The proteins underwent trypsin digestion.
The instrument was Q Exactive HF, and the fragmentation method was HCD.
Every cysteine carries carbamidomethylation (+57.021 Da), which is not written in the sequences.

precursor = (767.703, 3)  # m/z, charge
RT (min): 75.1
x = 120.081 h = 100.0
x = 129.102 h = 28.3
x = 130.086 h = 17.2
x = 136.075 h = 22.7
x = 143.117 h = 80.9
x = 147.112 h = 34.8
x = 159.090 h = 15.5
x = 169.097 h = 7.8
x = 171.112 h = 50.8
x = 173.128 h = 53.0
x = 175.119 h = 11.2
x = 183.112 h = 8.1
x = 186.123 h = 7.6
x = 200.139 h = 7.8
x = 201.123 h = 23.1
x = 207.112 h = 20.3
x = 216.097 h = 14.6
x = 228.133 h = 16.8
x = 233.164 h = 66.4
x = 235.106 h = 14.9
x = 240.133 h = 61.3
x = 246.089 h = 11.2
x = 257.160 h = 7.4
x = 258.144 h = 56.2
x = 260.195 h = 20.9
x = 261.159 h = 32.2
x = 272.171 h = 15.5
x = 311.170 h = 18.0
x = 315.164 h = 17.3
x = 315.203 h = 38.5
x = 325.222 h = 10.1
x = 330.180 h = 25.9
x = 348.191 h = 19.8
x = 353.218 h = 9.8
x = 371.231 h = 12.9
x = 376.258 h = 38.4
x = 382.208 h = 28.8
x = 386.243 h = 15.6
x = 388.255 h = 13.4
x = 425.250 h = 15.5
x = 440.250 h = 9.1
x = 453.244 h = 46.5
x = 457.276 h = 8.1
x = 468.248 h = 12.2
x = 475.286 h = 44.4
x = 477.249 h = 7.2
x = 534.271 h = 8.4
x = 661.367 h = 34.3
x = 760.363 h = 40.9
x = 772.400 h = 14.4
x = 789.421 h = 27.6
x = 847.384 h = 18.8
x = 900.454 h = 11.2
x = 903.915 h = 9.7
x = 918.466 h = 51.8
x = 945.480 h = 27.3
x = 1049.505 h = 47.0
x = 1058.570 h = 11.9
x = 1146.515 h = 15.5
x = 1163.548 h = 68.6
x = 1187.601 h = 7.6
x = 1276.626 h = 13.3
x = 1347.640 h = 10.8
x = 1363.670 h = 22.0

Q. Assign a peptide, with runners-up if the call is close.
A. FLSFIGGTMCEIGKPEMQQK (prob. 99%)

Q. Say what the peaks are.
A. {"120.081": "immonium F", "233.164": "a2", "258.144": "y2-NH3", "760.363": "y6", "147.112": "y1", "261.159": "b2", "129.102": "y1-H2O", "945.480": "y8", "330.180": "b3-H2O", "348.191": "b3", "847.384": "y15^2", "130.086": "y1-NH3", "228.133": "int. IGG", "216.097": "int. GGT", "1058.570": "y9", "1347.640": "y11", "903.915": "y16^2", "534.271": "y4", "1187.601": "y10", "257.160": "y2-H2O", "477.249": "b4-H2O"}

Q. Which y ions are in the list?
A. y1, y4, y6, y8, y9, y10, y11, y15 and y16.